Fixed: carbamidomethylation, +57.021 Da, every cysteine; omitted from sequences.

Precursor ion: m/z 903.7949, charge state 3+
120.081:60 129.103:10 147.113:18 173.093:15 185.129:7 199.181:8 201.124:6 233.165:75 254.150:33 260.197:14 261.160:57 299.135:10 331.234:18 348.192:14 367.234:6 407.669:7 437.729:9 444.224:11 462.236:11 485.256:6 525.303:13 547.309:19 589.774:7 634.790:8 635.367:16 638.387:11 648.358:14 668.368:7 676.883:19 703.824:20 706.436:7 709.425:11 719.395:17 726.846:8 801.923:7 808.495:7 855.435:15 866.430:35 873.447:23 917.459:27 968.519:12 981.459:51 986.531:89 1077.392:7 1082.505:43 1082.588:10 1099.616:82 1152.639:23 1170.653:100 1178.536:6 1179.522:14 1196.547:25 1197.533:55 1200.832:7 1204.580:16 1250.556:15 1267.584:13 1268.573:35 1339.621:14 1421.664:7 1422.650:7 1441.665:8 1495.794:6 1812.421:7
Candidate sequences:
  FISNPNSIILAVTAAN(+0.98)TDM(+15.99)ATSEALK: 80%
  FISNPNSIILAVTAANTDM(+15.99)ATSEALK isolated at M+1: 5%
Source protein: Dynamin-1-like protein (DNM1L, O00429)
Location: 173-198
Organism: Homo sapiens
Fragment annotation for the leading candidate:
- Imm-F, 120.081
- y1-H2O, 129.103
- y1, 147.113
- int. TA, 173.093
- int. LA, 185.129
- int. IS, 201.124
- a2, 233.165
- y2, 260.197
- b2, 261.160
- int. SNP, 299.135
- y3, 331.234
- b3, 348.192
- b4-H2O, 444.224
- b4, 462.236
- int. PNSII, 525.303
- y5, 547.309
- y12 2+, 634.790
- int. PNSIIL, 638.387
- y6, 648.358
- y7, 719.395
- b8-H2O, 855.435
- y8, 866.430
- b8, 873.447
- y9-CH4SO, 917.459
- b9-H2O, 968.519
- y9, 981.459
- b9, 986.531
- y10, 1082.505
- b10-NH3, 1082.588
- b10, 1099.616
- b11-H2O, 1152.639
- b11, 1170.653
- y11-H2O, 1179.522
- y11, 1197.533
- y12-H2O, 1250.556
- y12, 1268.573
- y14-H2O, 1422.650

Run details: The biological material was derived from Homo sapiens. The proteins were cleaved with trypsin. Recorded on Q Exactive HF. Note that fragments of known charge are reported as if singly charged.